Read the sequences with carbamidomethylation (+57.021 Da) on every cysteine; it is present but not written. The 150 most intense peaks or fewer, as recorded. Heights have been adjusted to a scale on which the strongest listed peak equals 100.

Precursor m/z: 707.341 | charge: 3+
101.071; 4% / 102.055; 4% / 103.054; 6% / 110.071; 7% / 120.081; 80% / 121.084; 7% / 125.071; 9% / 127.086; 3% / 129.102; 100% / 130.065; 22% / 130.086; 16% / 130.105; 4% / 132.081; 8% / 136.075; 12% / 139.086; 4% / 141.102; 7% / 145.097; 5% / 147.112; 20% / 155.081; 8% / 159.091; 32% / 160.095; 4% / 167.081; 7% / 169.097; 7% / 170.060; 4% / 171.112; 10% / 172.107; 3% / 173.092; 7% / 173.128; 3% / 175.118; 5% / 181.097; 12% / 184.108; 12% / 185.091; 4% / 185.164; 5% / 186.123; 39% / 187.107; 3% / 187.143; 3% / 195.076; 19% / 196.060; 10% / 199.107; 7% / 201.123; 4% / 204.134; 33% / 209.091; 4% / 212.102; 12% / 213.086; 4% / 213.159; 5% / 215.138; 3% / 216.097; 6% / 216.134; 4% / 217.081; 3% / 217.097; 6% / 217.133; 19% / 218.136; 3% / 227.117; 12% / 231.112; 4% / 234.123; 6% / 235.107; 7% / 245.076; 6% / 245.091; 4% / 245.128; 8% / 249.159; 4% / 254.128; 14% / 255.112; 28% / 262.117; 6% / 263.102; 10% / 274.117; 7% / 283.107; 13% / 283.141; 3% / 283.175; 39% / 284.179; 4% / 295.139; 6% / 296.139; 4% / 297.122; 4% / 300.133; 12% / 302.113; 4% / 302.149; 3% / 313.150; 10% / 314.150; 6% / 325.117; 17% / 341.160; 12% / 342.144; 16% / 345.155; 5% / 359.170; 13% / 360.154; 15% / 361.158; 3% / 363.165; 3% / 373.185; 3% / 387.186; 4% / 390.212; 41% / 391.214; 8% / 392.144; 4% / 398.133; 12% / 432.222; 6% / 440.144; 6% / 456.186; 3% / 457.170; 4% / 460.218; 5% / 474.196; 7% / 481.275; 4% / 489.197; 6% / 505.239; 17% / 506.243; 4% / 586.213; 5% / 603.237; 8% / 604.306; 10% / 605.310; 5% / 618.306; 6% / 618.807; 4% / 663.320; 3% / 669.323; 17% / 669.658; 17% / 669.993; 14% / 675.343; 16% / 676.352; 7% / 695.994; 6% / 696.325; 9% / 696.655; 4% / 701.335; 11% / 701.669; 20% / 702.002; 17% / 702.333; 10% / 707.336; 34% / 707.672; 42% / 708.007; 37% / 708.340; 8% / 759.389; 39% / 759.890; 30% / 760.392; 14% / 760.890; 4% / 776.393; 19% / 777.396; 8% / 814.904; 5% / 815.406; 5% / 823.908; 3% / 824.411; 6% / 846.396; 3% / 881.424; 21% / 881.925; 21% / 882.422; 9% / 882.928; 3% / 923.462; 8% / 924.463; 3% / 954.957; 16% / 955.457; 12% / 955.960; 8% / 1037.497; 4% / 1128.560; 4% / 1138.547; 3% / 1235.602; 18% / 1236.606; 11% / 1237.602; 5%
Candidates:
#1 NPFDEPGKPTNFTAVDWGK (prob. 0.99)
Share of listed intensity explained: 79%
Bonds covered: 16 of 18
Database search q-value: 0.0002
Source protein: non-specific serine/threonine protein kinase (bma-unc-22, A0A0K0JSP5)
Species: Brugia malayi
Peak identities: E immonium 102.055 | F immonium 120.081 | F immonium iso1 121.084 | PG-CO internal 127.086 | y1-H2O 129.102 | y1-NH3 130.086 | y1-H2O iso1 130.105 | TA-CO internal 145.097 | y1 147.112 | PG internal 155.081 | W immonium 159.091 | W immonium iso1 160.095 | AV internal 171.112 | TA internal 173.092 | PT-H2O internal 181.097 | a2 184.108 | y2-H2O 186.123 | y2-NH3 187.107 | b2-NH3 195.076 | PT internal 199.107 | y2 204.134 | b2 212.102 | TN internal 216.097 | DE-CO internal 217.081 | PF-CO internal 217.133 | PF-CO internal iso1 218.136 | NF-CO internal 234.123 | FD-CO internal 235.107 | DE internal 245.076 | PF internal 245.128 | NF internal 262.117 | FD internal 263.102 | DW-CO internal 274.117 | PGK internal 283.175 | PGK internal iso1 284.179 | PTN-H2O internal 295.139 | DW internal 302.113 | PTN internal 313.150 | b3-H2O 341.160 | b3-NH3 342.144 | TNF-H2O internal 345.155 | b3 359.170 | PFD internal 360.154 | PFD internal iso1 361.158 | TNF internal 363.165 | y3-NH3 373.185 | TAVD internal 387.186 | y3 390.212 | y3 iso1 391.214 | FDE internal 392.144 | b4-H2O 456.186 | b4-NH3 457.170 | PTNF internal 460.218 | b4 474.196 | PGKPT internal 481.275 | PFDE internal 489.197 | y4 505.239 | y4 iso1 506.243 | b5-NH3 586.213 | b5 603.237 | y5 604.306 | y5 iso1 605.310 | y11²⁺ 618.306 | y11²⁺ iso1 618.807 | y18³⁺ 669.323 | y18³⁺ iso1 669.658 | y18³⁺ iso2 669.993 | y6 675.343 | y6 iso1 676.352 | prec-H2O³⁺ 701.335 | prec-NH3³⁺ 701.669 | prec-NH3³⁺ iso1 702.002 | prec-NH3³⁺ iso2 702.333 | prec³⁺ 707.336 | prec³⁺ iso1 707.672 | prec³⁺ iso2 708.007 | prec³⁺ iso3 708.340 | y14²⁺ 759.389 | y14²⁺ iso1 759.890 | y14²⁺ iso2 760.392 | y14²⁺ iso3 760.890 | y7 776.393 | y7 iso1 777.396 | y15-H2O²⁺ 814.904 | y15-H2O²⁺ iso1 815.406 | y15²⁺ 823.908 | y15²⁺ iso1 824.411 | y16²⁺ 881.424 | y16²⁺ iso1 881.925 | y16²⁺ iso2 882.422 | y16²⁺ iso3 882.928 | y8 923.462 | y8 iso1 924.463 | y17²⁺ 954.957 | y17²⁺ iso1 955.457 | y17²⁺ iso2 955.960 | y9 1037.497 | y10 1138.547 | y11 1235.602 | y11 iso1 1236.606 | y11 iso2 1237.602

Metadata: The sample was sourced from Brugia malayi. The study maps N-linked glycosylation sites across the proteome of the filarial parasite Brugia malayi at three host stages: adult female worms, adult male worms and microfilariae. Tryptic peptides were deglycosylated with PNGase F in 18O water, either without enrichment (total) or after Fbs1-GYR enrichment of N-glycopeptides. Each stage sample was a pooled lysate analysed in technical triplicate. Sample details: material: microfilariae; time: microfilariae; treatment: PNGase F deglycosylation in 18O water; extract: total tryptic peptides (no enrichment). The sample was digested using trypsin. Instrument and fragmentation method: Q Exactive, HCD.